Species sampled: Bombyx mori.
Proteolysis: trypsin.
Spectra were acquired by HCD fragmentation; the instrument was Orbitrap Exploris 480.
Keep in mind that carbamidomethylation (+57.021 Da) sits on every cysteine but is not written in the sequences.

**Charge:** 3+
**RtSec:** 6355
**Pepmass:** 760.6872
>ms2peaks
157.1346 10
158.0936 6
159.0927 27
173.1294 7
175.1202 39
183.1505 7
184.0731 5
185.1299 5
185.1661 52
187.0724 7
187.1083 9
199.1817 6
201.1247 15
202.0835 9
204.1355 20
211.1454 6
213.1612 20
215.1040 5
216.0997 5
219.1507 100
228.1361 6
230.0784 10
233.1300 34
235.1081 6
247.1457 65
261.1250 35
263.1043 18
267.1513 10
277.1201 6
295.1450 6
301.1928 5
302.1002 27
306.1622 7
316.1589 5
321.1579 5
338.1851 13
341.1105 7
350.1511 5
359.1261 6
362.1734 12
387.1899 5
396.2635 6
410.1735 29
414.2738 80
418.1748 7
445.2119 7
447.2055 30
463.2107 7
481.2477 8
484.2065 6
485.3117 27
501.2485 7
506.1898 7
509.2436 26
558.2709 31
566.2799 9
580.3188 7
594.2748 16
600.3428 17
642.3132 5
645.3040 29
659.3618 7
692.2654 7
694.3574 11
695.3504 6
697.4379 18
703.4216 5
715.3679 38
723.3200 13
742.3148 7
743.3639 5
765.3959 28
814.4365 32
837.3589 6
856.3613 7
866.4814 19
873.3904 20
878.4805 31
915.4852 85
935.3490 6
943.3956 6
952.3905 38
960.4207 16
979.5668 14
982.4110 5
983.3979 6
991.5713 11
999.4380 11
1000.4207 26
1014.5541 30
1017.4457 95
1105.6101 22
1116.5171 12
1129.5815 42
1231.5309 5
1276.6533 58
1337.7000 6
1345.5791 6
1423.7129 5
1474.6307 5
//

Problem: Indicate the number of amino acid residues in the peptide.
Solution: 19 residues in total.

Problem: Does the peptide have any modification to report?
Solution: None to report.

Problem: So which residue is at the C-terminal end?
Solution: The residue is arginine (R).

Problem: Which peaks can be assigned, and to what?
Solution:
mz,ion
158.0936,y1-NH3
159.0927,immonium W
175.1202,y1
185.1661,a2
213.1612,b2
321.1579,y2-NH3
338.1851,y2
447.2055,int PYW
501.2485,y3
506.1898,int FEND
558.2709,y4
594.2748,int PYWF
645.3040,y5
659.3618,b5
723.3200,int PYWFE
742.3148,y6-NH3
837.3589,int PYWFEN
856.3613,y7-NH3
873.3904,y7
943.3956,y8-NH3
960.4207,y8
999.4380,y9-H2O
1000.4207,y9-NH3
1017.4457,y9
1116.5171,y10
1345.5791,y12
1474.6307,y13

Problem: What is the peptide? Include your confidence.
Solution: VLPYWFENDVGSNNSGYYR
How sure: 99%
Other contenders: none close
Probably mixed in: ADDINLLANIYER, 2+, precursor 760.39. Ions: b2 187.0724, b3 302.1002, b6 642.3132, y5 694.3574, y6 765.3959, y7 878.4805, y9 1105.6101